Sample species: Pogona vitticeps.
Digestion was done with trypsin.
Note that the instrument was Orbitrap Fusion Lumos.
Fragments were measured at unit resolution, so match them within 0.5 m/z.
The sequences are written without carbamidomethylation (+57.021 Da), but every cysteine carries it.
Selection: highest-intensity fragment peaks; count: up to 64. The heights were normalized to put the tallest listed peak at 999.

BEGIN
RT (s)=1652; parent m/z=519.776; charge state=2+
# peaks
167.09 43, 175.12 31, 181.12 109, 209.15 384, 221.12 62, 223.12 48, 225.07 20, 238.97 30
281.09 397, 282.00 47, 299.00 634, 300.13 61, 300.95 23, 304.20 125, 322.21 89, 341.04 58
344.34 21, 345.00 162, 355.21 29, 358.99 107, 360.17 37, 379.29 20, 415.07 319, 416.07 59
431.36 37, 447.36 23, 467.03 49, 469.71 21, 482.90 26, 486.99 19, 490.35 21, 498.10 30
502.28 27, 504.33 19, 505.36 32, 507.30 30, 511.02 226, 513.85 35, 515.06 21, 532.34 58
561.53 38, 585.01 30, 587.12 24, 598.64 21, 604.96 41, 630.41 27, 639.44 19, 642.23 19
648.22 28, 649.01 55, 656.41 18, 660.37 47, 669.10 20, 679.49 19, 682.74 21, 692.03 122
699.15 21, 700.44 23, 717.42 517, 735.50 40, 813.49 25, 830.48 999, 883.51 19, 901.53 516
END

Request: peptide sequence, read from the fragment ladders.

The precursor's neutral mass is 1037.537 Da, given m/z 519.776 and charge 2+.

Series: y; read from: C-terminus; start: water plus a proton (19.018):
y1 175.12: +156.10 = R
y? 431.36: +256.24 = tentatively K/Q + K/Q
y? 532.34: +100.98 = T
y? 660.37: +128.03 = K/Q
y? 717.42: +57.05 = G
y? 830.48: +113.06 = L/I
y? 901.53: +71.05 = A
How far from the last y ion to MH+? 137.01 = H

From the N-terminus, the b series, with one proton (1.007) as its origin:
b2 209.15: +208.14 = tentatively A + H, order unknown
b3 322.21: +113.06 = L/I
b4 379.29: +57.08 = G
b5 507.30: +128.01 = K/Q

Partial sequence: HALG(K/Q)T[gap 256.24]R. Mass does not tell L from I, so L stands for either.

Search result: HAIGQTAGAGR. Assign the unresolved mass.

The gap of 256.24 is AGAG, calculated 256.117.
Its calculated mass is 1037.537 Da, and the precursor gives 1037.537.

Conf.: very strong
Ions assigned: 830.48: y9 | 717.42: y8 | 901.53: y10 | 209.15: b2 | 511.02: precursor-H2O(2+) | 304.20: b3-H2O | 181.12: a2 | 322.21: b3 | 532.34: y6 | 660.37: y7 | 431.36: y5 | 175.12: y1 | 507.30: b5 | 813.49: y9-NH3 | 700.44: y8-NH3 | 490.35: b5-NH3 | 379.29: b4 | 883.51: y10-H2O